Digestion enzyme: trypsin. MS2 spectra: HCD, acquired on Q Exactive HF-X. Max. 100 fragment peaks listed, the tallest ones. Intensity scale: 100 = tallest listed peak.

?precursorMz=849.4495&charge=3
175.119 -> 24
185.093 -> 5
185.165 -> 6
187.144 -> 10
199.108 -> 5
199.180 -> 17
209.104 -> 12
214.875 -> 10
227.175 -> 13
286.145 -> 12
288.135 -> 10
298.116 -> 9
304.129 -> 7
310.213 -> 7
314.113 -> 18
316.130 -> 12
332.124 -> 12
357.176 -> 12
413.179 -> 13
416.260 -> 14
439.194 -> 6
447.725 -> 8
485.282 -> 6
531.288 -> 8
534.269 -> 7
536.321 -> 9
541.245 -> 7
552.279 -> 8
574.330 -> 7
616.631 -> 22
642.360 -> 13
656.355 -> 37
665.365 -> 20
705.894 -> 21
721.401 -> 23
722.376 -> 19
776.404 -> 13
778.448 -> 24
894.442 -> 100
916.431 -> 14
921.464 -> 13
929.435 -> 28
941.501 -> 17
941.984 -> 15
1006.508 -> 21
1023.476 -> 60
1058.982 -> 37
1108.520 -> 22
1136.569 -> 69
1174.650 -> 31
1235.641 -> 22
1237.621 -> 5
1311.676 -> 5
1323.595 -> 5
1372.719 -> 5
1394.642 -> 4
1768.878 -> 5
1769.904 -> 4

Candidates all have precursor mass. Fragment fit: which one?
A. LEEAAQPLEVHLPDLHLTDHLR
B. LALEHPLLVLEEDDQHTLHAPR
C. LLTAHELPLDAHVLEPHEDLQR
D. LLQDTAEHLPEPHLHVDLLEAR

C, i.e. LLTAHELPLDAHVLEPHEDLQR. Matched b and y ions: 2 for A, 1 for B, 19 for C and 2 for D.

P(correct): 0.99
Explained peaks:
- y1, 175.119
- a2, 199.180
- int(AH), 209.104
- b2, 227.175
- b3-H2O, 310.213
- int(DLQ), 357.176
- y3, 416.260
- int(TAHE), 439.194
- y7++, 447.725
- y4, 531.288
- int(PLDAH), 534.269
- b5, 536.321
- b12++, 656.355
- b6, 665.365
- b13++, 705.894
- y12++, 722.376
- b7, 778.448
- y7, 894.442
- y16++, 941.501
- y8, 1023.476
- y9, 1136.569
- b11, 1174.650
- y10, 1235.641
- y11, 1372.719
- y15, 1768.878